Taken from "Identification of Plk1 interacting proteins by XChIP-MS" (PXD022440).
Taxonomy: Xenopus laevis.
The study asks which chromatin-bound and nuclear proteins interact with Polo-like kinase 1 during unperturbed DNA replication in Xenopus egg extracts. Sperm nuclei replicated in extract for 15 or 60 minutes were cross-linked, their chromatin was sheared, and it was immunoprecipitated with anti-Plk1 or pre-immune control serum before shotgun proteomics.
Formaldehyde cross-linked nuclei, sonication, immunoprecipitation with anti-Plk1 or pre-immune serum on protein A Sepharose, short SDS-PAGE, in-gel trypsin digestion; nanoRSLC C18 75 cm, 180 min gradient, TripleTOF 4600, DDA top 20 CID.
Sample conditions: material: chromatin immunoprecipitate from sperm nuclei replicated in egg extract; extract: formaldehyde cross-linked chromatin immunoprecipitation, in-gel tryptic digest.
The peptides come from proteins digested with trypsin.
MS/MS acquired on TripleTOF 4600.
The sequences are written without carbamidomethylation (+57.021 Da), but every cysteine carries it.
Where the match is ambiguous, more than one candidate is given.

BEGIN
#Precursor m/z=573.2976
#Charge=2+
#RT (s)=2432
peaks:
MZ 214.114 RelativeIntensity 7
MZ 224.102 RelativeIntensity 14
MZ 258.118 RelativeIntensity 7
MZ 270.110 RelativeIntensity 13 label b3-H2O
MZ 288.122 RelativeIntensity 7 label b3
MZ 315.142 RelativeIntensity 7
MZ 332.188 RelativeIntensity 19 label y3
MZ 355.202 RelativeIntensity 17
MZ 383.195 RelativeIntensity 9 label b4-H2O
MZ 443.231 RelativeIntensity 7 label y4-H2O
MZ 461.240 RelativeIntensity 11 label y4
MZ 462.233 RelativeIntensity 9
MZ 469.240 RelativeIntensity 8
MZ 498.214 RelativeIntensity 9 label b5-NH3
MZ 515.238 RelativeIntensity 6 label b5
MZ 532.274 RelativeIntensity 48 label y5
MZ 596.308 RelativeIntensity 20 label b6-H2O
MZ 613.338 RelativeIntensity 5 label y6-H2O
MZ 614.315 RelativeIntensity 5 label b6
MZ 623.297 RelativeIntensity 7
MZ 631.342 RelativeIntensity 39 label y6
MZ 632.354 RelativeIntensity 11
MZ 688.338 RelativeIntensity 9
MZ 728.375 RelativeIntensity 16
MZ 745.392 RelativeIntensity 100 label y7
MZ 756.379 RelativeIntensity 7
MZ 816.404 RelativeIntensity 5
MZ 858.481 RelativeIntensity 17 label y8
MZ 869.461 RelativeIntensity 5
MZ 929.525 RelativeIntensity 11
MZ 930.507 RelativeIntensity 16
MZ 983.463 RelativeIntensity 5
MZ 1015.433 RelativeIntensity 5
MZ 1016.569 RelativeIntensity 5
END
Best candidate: ESAINVAEGQK
Certainty: 0.99
Modifications: none | Formula: C47H80N14O19 | Mass error: +7.2 ppm | Intensity explained: 65% | Backbone bonds with an ion: 6 of 10